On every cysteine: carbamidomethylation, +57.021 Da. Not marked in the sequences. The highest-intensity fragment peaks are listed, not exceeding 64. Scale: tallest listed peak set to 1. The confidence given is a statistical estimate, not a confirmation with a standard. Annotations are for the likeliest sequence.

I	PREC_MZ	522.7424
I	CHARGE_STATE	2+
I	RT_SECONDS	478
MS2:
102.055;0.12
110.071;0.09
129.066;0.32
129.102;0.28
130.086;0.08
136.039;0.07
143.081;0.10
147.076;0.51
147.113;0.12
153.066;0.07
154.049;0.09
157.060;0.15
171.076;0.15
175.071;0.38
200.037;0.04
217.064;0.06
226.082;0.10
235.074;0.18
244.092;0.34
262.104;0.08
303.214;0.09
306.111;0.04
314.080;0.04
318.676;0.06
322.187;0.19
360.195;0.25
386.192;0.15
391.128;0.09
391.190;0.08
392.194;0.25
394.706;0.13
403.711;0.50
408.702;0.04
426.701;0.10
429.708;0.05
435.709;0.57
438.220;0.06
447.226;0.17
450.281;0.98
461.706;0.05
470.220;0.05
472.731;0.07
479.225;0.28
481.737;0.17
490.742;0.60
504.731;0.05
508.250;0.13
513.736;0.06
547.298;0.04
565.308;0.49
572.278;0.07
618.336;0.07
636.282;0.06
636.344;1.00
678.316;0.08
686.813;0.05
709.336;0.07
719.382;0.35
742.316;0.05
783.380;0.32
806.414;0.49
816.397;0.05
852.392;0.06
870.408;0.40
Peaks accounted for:
y1-H2O: 129.102
y1-NH3: 130.086
a2: 147.076
y1: 147.113
b2-H2O: 157.060
b2: 175.071
int(SM[Oxidation]-H2O): 217.064
int(SM[Oxidation]): 235.074
b3-H2O: 244.092
b3: 262.104
y2: 303.214
int(SM[Oxidation]A): 306.111
y5 2+: 318.676
y6-CH4SO 2+: 360.195
b4-H2O: 391.128
y6 2+: 392.194
y7-CH4SO 2+: 403.711
y7-H2O 2+: 426.701
y7 2+: 435.709
y8-CH4SO 2+: 447.226
y3: 450.281
y8-H2O 2+: 470.220
y8 2+: 479.225
precursor-CH4SO 2+: 490.742
precursor-H2O 2+: 513.736
y4-H2O: 547.298
y4: 565.308
y5-H2O: 618.336
y5: 636.344
y6-CH4SO: 719.382
y6: 783.380
y7-CH4SO: 806.414
y7: 870.408
Rank 1: SSSM[Oxidation]ADFRK - 0.99
Error: -0.3 ppm | Cleavages seen: 8 of 8 | Source protein: NAD-dependent protein deacylase sirtuin-5, mitochondrial (SIRT5, Q9NXA8) | Location: 37-45 | Peptide ends: one end was not made by the enzyme

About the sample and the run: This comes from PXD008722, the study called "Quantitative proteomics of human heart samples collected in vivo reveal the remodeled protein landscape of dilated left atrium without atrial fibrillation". The origin of the sample is Homo sapiens. Conditions of this sample: material: right atrium biopsy; clinical group: mitral valve regurgitation; fraction: 12. Protein digestion was performed with trypsin. The mass spectrometer used was Q Exactive, with HCD as the fragmentation method.